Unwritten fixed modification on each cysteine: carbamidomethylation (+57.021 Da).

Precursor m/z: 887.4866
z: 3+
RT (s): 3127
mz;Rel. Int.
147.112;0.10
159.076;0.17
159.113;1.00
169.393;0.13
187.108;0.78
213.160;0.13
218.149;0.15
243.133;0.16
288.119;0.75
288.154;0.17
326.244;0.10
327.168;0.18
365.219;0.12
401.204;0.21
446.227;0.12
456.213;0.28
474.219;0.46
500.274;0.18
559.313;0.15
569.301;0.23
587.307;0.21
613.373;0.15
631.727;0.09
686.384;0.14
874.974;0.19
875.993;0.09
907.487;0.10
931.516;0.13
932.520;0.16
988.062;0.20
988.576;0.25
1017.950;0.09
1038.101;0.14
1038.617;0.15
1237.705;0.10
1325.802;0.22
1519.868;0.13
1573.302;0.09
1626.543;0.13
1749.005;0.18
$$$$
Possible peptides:
  SVTGEIVLITGAGHGIGRLTAYEFAK, probability 90%
Mods: none | Molecular formula: C120H194N32O36 | Monoisotopic mass: 2659.4334 Da | Precursor error: +1.7 ppm | Share of listed intensity explained: 69% | Species: Homo sapiens | Measured neutral mass: 2659.438 Da
Peak labels: 147.112 [y1]; 218.149 [y2]; 365.219 [y3]; 874.974 [y17(2+)]; 931.516 [y18(2+)]; 187.108 [b2]; 288.154 [b3]; 474.219 [b5]; 587.307 [b6]; 686.384 [b7]; 327.168 [b4-H2O]; 456.213 [b5-H2O]; 569.301 [b6-H2O]; 159.113 [a2]; 446.227 [a5]; 559.313 [a6]; 159.076 [internal TG]; 213.160 [internal IV]; 243.133 [internal EI]; 288.119 [internal TGE]; 326.244 [internal IVL]; 401.204 [internal TGEI]

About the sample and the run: Sample source (organism): Homo sapiens. The protein sample was treated with trypsin for digestion. The technique used to fragment the peptides was HCD.